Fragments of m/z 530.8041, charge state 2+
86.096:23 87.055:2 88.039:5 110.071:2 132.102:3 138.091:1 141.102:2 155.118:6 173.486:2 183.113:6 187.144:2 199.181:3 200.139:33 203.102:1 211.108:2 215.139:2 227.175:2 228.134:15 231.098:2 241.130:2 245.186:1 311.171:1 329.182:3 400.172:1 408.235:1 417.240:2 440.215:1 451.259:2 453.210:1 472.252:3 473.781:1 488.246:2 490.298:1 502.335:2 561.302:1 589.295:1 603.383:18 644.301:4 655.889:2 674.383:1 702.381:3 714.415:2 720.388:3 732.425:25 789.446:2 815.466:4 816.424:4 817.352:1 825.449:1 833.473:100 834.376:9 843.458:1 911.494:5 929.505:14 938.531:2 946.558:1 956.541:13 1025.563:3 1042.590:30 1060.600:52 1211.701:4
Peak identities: y7 = 833.473; precursor = 1060.600; a2 = 200.139; y6 = 732.425; immonium L/I = 86.096; y5 = 603.383; b2 = 228.134; b8 = 929.505; b8-H2O = 911.494; y7-H2O = 815.466; b7 = 816.424; y1 = 132.102; b3 = 329.182; y4 = 502.335; y6-H2O = 714.415; y2-H2O = 227.175; b2-NH3 = 211.108; int LT-CO = 187.144; int TE = 231.098; int LT = 215.139; a1 = 87.055; y7²⁺ = 417.240; int TETR = 488.246; int TE-CO = 203.102; y7-H2O²⁺ = 408.235; y8 = 946.558; y8²⁺ = 473.781; y2 = 245.186; b3-H2O = 311.171; b4-H2O = 440.215
Interpretation: NLTETRTLL, confident
Modifications: none
Molecular formula: C45H81N13O16
Calculated mass: 1059.5924 Da
Precursor error: +1.2 ppm
Matched intensity: 73%
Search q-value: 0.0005
Source protein: Angiomotin-like protein 2 (AMOTL2, Q9Y2J4)
Location: 24-32
Order not shown by the fragments: R6-T7

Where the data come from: The specimen is from Homo sapiens. Sample details: run type: fraction series; strain: SK-N-MC expressing HLA-A*02:01; material: cells; health: Ewing sarcoma; treatment: untreated; extract: HLA class I peptides (bb7.2 immunoprecipitation); fraction: 1. These peptides were analyzed without prior protease digestion. MS used: Orbitrap Fusion.